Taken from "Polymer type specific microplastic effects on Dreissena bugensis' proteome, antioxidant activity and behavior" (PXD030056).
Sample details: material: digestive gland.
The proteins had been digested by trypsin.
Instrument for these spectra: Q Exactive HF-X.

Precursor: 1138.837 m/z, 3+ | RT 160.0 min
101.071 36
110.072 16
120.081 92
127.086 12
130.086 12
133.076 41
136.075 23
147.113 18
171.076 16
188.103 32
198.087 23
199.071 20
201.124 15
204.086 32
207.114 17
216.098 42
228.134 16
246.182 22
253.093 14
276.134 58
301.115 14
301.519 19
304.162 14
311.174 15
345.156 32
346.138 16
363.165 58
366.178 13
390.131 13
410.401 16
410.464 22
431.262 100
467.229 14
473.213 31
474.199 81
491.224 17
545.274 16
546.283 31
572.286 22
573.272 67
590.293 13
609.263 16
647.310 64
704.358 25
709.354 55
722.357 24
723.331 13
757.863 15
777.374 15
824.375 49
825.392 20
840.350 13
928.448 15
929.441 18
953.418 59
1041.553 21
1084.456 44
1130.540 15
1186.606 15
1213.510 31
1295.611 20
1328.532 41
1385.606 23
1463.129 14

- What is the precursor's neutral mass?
  Using (m/z − 1.00728) × 3, the mass is 3413.489 Da.

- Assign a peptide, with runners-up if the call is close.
  QSFQVIENLHDLFGDDDLDEMEDYDGQVK, secure

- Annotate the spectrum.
  431.262 = y4, 120.081 = immonium F, 474.199 = b4-NH3, 573.272 = b5-NH3, 647.310 = b11-H2O^2, 953.418 = y8, 363.165 = b3, 276.134 = int. FQ, 709.354 = y6, 824.375 = y7, 1084.456 = y9, 216.098 = b2, 1328.532 = y11, 101.071 = a1, 188.103 = a2, 345.156 = b3-H2O, 1213.510 = y10, 546.283 = y5, 473.213 = b4-H2O, 704.358 = b12-NH3^2, 198.087 = b2-H2O, 136.075 = immonium Y, 572.286 = b5-H2O, 246.182 = y2, 1041.553 = b9-H2O, 199.071 = b2-NH3, 929.441 = b8-NH3, 147.113 = y1, 491.224 = b4, 228.134 = int. QV, 346.138 = b3-NH3, 110.072 = immonium H, 928.448 = b8-H2O, 253.093 = int. HD, 301.115 = int. DGQ, 366.178 = int. LHD, 590.293 = b5, 390.131 = int. EME, 130.086 = y1-NH3